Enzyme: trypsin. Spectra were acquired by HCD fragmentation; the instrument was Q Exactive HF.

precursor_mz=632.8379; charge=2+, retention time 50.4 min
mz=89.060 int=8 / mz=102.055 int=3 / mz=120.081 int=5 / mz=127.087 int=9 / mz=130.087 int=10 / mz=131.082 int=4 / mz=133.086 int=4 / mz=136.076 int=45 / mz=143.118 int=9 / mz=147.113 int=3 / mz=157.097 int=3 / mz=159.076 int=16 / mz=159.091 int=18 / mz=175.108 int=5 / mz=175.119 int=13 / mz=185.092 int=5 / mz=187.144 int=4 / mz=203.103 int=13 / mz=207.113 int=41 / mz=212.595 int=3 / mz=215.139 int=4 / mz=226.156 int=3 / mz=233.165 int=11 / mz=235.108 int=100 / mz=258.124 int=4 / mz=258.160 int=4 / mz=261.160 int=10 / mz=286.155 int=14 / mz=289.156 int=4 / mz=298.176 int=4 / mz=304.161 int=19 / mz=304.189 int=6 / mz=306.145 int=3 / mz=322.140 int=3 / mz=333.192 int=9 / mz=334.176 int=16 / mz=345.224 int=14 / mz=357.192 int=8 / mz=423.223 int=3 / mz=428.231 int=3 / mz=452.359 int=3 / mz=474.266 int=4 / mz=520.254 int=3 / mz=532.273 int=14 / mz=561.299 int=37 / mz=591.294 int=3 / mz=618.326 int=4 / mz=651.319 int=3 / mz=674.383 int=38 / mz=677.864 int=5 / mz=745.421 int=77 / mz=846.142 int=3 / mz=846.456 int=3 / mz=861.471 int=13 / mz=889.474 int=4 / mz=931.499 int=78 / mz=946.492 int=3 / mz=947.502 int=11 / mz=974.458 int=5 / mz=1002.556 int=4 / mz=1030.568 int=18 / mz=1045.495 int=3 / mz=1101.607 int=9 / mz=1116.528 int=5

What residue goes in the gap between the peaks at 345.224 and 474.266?
The two peaks differ by 129.042; this matches glutamate (E), residue mass 129.043.

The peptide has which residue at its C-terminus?
Arginine (R).

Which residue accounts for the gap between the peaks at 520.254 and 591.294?
Gap: 71.040 | Match: alanine (A) | Residue mass: 71.037

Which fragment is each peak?
y1 +R: 175.119
y3 +GL: 345.224
y4 +E: 474.266
y5 +S: 561.299
y6 +I: 674.383
y7 +A: 745.421
y8 +W: 931.499
y9 +V: 1030.568
y10 +A: 1101.607
b2 +YA: 235.108
b3 +V: 334.176
b4 +W: 520.254
b5 +A: 591.294
a2: 207.113
int. WA: 258.124
int. VW-28: 258.160
int. VW: 286.155
int. AVW: 357.192
int. AVWA: 428.231
imm. E: 102.055
imm. Y: 136.076
imm. W: 159.091

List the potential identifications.
YAVWAISEGLR
Certainty: 99%
Probably co-isolated: YASYALIAADNNVLDER, charge 3, m/z 633.32; its peaks: y2 304.161, b3 322.140, y4 532.273, y8 974.458, y9 1045.495, y10 1116.528